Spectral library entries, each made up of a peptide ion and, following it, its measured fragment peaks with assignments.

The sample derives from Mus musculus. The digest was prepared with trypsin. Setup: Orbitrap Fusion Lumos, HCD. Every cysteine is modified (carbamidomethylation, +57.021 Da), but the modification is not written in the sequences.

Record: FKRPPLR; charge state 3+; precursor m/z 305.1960
{103.054, 2} {112.087, 4} [immonium R-NH3]
{115.087, 2} {120.081, 100} [immonium F]
{120.090, 12} {129.102, 13}
{135.013, 24} {153.024, 7}
{157.108, 3} [y1-H2O] {158.093, 3} [y1-NH3]
{161.012, 2} {175.119, 21} [y1]
{185.103, 9} {209.128, 3}
{217.647, 2} {228.999, 9}
{229.034, 2} {241.658, 5} [y4^2]
{247.011, 10} {250.167, 2}
{251.150, 4} {268.177, 13}
{285.204, 7} [int. KR] {288.202, 4} [y2]
{290.186, 3} {311.195, 3} [y5-NH3^2]
{319.709, 17} [y5^2] {325.223, 2}
{326.207, 2} {366.730, 3}
{368.229, 3} [y3-NH3] {375.243, 11} [y6-NH3^2]
{383.755, 58} [y6^2] {422.277, 3}
{464.299, 3} [y4-H2O] {465.282, 5} [y4-NH3]
{482.307, 36} [y4] {564.398, 5}
{592.391, 3} {621.383, 2} [y5-NH3]
Estimated confidence: 99%

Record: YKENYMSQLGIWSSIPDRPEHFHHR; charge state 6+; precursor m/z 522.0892
{159.092, 30} [immonium W] {170.060, 5}
{171.149, 6} {173.128, 5}
{175.118, 9} [y1] {199.143, 6}
{216.097, 9} [int. SQ] {279.115, 7}
{343.140, 6} {443.217, 15} [y10^3]
{446.715, 12} {446.963, 11}
{458.271, 5} {505.254, 6}
{514.217, 4} [b8-NH3^2] {515.945, 8}
{535.250, 5} [b4] {538.931, 18} [y13^3]
{558.284, 9} [y8^2] {595.284, 21} [int. PDRPE]
{600.957, 12} [y14^3] {615.294, 6}
{619.296, 19} {633.300, 8}
{655.812, 5} [b11-NH3^2] {664.324, 100} [b11^2]
{698.311, 12} [b5] {720.865, 11} [y11^2]
{732.378, 13} {764.380, 32} [y12^2]
{803.414, 9} {807.897, 43} [y13^2]
{808.047, 6} {808.272, 7}
{829.348, 8} [b6] {874.451, 5}
{900.939, 11} [b15^2] {975.497, 4}
{1044.445, 6} [b8] {1214.544, 8} [b10]
Estimated confidence: 99%